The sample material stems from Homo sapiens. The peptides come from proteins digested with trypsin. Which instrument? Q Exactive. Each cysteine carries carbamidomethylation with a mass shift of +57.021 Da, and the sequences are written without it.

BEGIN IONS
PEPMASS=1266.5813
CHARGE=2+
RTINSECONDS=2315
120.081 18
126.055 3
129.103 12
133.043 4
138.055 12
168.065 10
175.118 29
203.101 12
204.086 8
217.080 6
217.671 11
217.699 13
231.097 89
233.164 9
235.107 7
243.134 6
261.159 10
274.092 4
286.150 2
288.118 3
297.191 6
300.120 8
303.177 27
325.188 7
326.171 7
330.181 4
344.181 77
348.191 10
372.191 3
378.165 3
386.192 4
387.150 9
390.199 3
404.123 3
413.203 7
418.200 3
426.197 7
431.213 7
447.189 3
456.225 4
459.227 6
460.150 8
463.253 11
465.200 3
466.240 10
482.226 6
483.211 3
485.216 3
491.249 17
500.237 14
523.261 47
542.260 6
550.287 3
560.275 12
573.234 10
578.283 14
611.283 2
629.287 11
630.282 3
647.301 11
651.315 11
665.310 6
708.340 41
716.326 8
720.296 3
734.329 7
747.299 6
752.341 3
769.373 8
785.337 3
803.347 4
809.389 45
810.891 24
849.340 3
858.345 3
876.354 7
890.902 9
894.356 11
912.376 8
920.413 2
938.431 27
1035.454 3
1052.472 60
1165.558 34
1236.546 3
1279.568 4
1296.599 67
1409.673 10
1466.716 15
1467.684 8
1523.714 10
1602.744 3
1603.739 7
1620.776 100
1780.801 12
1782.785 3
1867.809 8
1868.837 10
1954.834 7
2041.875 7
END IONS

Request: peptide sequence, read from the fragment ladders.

Taking the precursor at m/z 1266.5813 with its charge of 2+, we get a neutral mass of 2531.148 Da.

Starting from water plus a proton (19.018), the y series reads from the C-terminus:
y1 175.118: +156.100 = R
y2 303.177: +128.059 = Q
y3 466.240: +163.063 = Y
y4 523.261: +57.021 = G
y5 651.315: +128.054 = Q
y6 708.340: +57.025 = G
y7 809.389: +101.049 = T
y8 938.431: +129.042 = E
y9 1052.472: +114.041 = N
y10 1165.558: +113.086 = L/I
y11 1296.599: +131.041 = M
y12 1409.673: +113.074 = L/I
y(n) 1523.714: +114.041 = possibly N, or G + G
y(n) 1620.776: +97.062 = P
y(n) 1780.801: +160.025 = C(+57.02)
Delta mass, final y ion to intact peptide (MH+): 751.35 = an unassigned stretch

Starting from a proton (1.007), the b series reads from the N-terminus:
b2 231.097: +230.090 = a gap that fits E + T, or M + V (order open)
b3 344.181: +113.084 = L/I
b4 491.249: +147.068 = F
b5 578.283: +87.034 = S
b6 665.310: +87.027 = S
b7 752.341: +87.031 = S
b8 912.376: +160.035 = C(+57.02)
b(n) 1236.546: +324.170 = an unassigned stretch

Together the steps give [230.090]LFSSSCP[114.041]LMLNETGQGYQR, with each open stretch written as its mass. Each L may be isoleucine.

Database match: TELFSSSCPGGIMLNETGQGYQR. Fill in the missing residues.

230.090 = TE (calculated 230.090)
114.041 = GG (calculated 114.043)
Total: 2531.142 Da calculated, 2531.148 Da from the precursor.

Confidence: 0.99
Fragment matches:
| m/z | ion |
|---|---|
| 120.081 | Imm-F |
| 133.043 | Imm-C(cam) |
| 175.118 | y1+ |
| 203.101 | a2+ |
| 231.097 | b2+ |
| 233.164 | internal LF-CO |
| 235.107 | internal FS |
| 243.134 | internal EL |
| 261.159 | internal LF |
| 286.150 | y2-NH3+ |
| 288.118 | internal ETG |
| 303.177 | y2+ |
| 325.188 | internal PGGI |
| 326.171 | b3-H2O+ |
| 330.181 | internal LFS-H2O |
| 344.181 | b3+ |
| 348.191 | internal LFS |
| 372.191 | internal ELF-H2O |
| 390.199 | internal ELF |
| 456.225 | internal PGGIM |
| 463.253 | a4+ |
| 466.240 | y3+ |
| 491.249 | b4+ |
| 523.261 | y4+ |
| 550.287 | a5+ |
| 560.275 | b5-H2O+ |
| 578.283 | b5+ |
| 647.301 | b6-H2O+ |
| 651.315 | y5+ |
| 665.310 | b6+ |
| 708.340 | y6+ |
| 734.329 | b7-H2O+ |
| 752.341 | b7+ |
| 809.389 | y7+ |
| 810.891 | y15++ |
| 890.902 | y16++ |
| 894.356 | b8-H2O+ |
| 912.376 | b8+ |
| 920.413 | y8-H2O+ |
| 938.431 | y8+ |
| 1035.454 | y9-NH3+ |
| 1052.472 | y9+ |
| 1165.558 | y10+ |
| 1236.546 | b12+ |
| 1279.568 | y11-NH3+ |
| 1296.599 | y11+ |
| 1409.673 | y12+ |
| 1466.716 | y13+ |
| 1523.714 | y14+ |
| 1603.739 | y15-NH3+ |
| 1620.776 | y15+ |
| 1780.801 | y16+ |